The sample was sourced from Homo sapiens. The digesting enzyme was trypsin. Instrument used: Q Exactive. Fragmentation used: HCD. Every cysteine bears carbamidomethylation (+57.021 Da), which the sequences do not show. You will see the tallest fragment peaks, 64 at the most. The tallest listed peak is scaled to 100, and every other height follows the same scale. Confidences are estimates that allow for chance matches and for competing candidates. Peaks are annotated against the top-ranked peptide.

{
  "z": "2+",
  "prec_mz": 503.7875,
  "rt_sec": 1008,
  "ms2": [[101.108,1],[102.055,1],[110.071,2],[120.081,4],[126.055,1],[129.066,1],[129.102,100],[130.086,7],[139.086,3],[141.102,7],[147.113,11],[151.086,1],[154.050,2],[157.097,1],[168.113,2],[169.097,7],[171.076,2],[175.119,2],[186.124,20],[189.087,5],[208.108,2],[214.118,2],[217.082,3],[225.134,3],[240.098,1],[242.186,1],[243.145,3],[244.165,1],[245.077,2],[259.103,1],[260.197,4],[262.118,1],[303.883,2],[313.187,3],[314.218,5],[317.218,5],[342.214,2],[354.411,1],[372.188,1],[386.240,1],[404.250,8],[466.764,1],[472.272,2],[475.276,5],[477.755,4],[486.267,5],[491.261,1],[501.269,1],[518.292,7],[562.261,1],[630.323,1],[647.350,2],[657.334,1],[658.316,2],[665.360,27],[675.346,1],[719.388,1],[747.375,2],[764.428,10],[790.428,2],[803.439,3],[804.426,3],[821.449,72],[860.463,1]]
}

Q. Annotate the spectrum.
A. 101.108 is K immonium; 120.081 is F immonium; 129.102 is y1-H2O; 130.086 is y1-NH3; 147.113 is y1; 157.097 is internal GV; 168.113 is b2-H2O; 169.097 is b2-NH3; 186.124 is b2; 225.134 is b3-H2O; 242.186 is y2-H2O; 243.145 is b3; 259.103 is internal NSG; 260.197 is y2; 262.118 is internal FN; 314.218 is a4; 317.218 is y3; 342.214 is b4; 372.188 is internal NSGL; 386.240 is y4-H2O; 404.250 is y4; 466.764 is y9-NH3++; 475.276 is y9++; 501.269 is y5-NH3; 518.292 is y5; 647.350 is y6-H2O; 665.360 is y6; 747.375 is b8; 764.428 is y7; 803.439 is y8-H2O; 804.426 is y8-NH3; 821.449 is y8; 860.463 is b9

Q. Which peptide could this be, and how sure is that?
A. GKGVFNSGLK [almost certain, 99%]

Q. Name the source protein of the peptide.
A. Succinate--CoA ligase [GDP-forming] subunit beta, mitochondrial (SUCLG2, Q96I99), residues 92 to 101.

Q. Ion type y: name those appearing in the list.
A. y1, y2, y3, y4, y5, y6, y7, y8 and y9.